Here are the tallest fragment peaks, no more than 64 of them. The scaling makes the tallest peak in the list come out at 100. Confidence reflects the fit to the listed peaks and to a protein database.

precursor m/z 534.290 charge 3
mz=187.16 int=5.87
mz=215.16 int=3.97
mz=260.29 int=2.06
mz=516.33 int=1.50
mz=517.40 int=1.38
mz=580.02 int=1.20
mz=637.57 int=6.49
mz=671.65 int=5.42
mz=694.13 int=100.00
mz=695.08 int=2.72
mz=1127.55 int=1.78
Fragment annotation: 187.16 a_2, 215.16 b_2, 260.29 y_2, 637.57 y_10 2+, 671.65 b_11 2+, 694.13 y_11 2+
Putative peptide: TILDEYLHLQDIK, 0.90
Modified residues: none
Elemental formula: C73H117N17O23
Monoisotopic mass: 1599.8508 Da
Intensity explained: 94%
Cleavages seen: 3 of 12
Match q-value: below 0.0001
Order not fixed by the main ion series: T1-I2, D4-D11, I12-K13

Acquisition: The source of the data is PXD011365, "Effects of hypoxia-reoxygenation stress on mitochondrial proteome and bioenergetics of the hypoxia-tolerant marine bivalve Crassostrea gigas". The specimen is from Magallana gigas. The digestion used trypsin. The fragment scans are low resolution (about ±0.5 m/z).